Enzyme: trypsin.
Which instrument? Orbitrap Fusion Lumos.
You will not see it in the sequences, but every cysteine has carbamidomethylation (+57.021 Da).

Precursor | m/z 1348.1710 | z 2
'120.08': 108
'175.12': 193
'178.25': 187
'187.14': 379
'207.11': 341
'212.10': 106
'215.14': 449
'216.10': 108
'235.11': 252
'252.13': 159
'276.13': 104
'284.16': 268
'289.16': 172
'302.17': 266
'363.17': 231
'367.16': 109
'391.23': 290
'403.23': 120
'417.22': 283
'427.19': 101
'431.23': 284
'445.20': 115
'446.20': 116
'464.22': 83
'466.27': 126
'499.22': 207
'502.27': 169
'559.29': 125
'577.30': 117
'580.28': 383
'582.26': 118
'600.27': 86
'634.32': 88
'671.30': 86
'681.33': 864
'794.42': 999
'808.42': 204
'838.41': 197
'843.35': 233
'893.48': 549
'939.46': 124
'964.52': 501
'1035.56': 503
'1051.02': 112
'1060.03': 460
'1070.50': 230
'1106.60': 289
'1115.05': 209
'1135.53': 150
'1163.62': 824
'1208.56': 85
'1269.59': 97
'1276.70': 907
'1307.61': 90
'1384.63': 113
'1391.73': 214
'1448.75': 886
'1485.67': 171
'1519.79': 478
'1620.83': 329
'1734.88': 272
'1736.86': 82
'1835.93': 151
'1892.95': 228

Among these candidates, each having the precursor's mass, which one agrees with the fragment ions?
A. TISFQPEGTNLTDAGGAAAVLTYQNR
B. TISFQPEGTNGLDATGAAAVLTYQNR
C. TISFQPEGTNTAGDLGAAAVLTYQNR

C

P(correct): 0.99
What each peak is: 794.42: y6, 1276.70: y12, 1448.75: y14, 681.33: y5, 1163.62: y11, 893.48: y7, 1035.56: y9, 964.52: y8, 1519.79: y15, 1060.03: y21^2, 215.14: b2, 580.28: y4, 187.14: a2, 207.11: internal-SF-CO, 1620.83: y16, 1106.60: y10, 431.23: b4-H2O, 417.22: y3, 1734.88: y17, 284.16: b3-H2O, 302.17: b3, 235.11: internal-SF, 363.17: internal-SFQ, 1892.95: y19, 1391.73: y13, 1115.05: y22-H2O^2, 499.22: internal-PEGTN, 175.12: y1, 289.16: y2, 1835.93: y18, 559.29: b5-H2O, 1051.02: y21-H2O^2, 120.08: immonium F, 216.10: internal-TN, 276.13: internal-FQ, 600.27: internal-PEGTNT